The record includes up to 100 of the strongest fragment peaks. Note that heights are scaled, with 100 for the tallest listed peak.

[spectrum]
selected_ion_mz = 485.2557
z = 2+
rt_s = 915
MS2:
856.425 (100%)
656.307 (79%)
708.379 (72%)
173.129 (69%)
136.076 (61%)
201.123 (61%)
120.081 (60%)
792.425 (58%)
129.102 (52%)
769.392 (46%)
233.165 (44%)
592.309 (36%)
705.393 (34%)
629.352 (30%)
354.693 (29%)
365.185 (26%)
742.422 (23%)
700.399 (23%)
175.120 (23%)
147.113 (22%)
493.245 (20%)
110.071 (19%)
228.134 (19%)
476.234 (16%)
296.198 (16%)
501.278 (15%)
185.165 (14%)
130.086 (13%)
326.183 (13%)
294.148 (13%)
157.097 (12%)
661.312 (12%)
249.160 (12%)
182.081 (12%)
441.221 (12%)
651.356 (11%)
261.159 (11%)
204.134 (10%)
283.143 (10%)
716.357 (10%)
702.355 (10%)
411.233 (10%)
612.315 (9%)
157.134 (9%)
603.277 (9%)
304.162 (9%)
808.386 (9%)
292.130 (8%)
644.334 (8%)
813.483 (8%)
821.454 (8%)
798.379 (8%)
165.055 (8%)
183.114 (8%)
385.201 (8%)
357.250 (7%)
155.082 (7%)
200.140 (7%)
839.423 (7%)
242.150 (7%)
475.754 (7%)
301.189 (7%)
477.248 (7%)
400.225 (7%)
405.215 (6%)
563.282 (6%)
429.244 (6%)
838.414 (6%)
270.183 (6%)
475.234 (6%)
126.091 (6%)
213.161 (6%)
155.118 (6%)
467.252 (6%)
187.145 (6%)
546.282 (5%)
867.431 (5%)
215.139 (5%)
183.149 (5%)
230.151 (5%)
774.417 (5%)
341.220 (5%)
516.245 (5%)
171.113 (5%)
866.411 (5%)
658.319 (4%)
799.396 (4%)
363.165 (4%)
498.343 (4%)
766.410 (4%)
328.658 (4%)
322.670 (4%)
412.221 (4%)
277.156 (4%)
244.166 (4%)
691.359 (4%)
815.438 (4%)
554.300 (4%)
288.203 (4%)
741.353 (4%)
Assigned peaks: 147.113 y1, 294.148 y2, 365.185 y3, 493.245 y4, 656.307 y5, 328.658 y5++, 769.392 y6, 385.201 y6++, 856.425 y7, 201.123 b2, 129.102 y1-H2O, 130.086 y1-NH3, 230.151 y2-CH4SO, 301.189 y3-CH4SO, 429.244 y4-CH4SO, 475.234 y4-H2O, 592.309 y5-CH4SO, 705.393 y6-CH4SO, 792.425 y7-CH4SO, 838.414 y7-H2O, 183.114 b2-H2O, 296.198 b3-H2O, 173.129 a2, 363.165 internal YQA, 405.215 internal IYQ, 136.076 Y immonium
Sequence: ISIYQAM[Oxidation]K 50%; alternatively LSIYQAM[Oxidation]K 50%
Neutral mass: 968.497 Da

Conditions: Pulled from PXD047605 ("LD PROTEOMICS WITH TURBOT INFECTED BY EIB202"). The sample under study is from Scophthalmus maximus. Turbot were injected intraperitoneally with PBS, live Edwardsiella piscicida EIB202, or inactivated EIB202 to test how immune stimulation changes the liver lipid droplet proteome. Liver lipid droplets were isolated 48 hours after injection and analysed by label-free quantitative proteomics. Liver homogenised in sucrose buffer, lipid droplets purified by ultracentrifugation and washing, proteins extracted; 4D label-free LC-MS/MS on Q Exactive HF. Digestion protease: trypsin. Fragment spectra were generated by HCD and measured on Q Exactive HF.